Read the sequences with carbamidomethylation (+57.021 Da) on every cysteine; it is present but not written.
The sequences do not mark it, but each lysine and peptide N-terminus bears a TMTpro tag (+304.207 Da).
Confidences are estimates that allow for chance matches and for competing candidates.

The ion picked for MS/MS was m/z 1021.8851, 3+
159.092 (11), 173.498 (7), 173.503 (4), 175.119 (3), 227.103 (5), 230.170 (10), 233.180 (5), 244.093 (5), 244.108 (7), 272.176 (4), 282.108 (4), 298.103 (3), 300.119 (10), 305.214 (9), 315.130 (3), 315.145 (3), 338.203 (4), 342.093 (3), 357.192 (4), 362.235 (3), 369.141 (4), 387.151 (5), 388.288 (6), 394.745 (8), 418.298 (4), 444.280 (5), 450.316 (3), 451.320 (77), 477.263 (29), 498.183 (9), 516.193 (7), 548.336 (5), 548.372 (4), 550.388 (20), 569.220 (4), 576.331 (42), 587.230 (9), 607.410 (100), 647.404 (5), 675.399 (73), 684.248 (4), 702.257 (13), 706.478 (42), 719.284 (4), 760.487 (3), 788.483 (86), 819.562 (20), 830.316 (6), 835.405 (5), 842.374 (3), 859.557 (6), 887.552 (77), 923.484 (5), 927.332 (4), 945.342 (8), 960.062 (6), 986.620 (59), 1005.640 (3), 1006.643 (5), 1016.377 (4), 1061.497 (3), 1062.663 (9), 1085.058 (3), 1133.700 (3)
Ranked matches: {"GDVVLVVPSDSEADQDAGWLVGVK": "99%"}
Mods: only the fixed ones
Matched intensity: 81%
Bond coverage: 15 of 23
Protein: Amphiphysin (Amph, O08838)
Residues: 634-657
Order not shown by the fragments: P8-D16
Fragment matches: 159.09 W immonium, 244.09 internal-DQ, 244.11 internal-GW, 282.11 internal-PSD-H2O, 300.12 internal-PSD, 305.21 cleaved tag, 315.13 internal-ADQ, 315.15 internal-AGW, 357.19 internal-GWL, 362.24 b1, 387.15 internal-PSDS, 451.32 y1, 477.26 b2, 516.19 internal-PSDSE, 548.34 a3, 550.39 y2, 576.33 b3, 587.23 internal-PSDSEA, 607.41 y3, 647.40 a4, 675.40 b4, 706.48 y4, 760.49 a5, 788.48 b5, 819.56 y5, 859.56 a6, 887.55 b6, 986.62 b7, 1005.64 y6, 1062.66 y7, 1133.70 y8

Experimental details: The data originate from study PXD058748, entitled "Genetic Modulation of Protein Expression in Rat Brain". Biological source: Rattus norvegicus. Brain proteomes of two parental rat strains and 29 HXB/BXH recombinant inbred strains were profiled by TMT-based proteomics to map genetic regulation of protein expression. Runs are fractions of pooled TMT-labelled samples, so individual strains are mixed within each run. Experimental condition: material: whole brain. Proteins were cut into peptides with trypsin. Fragmentation by HCD; spectra measured on Orbitrap Fusion.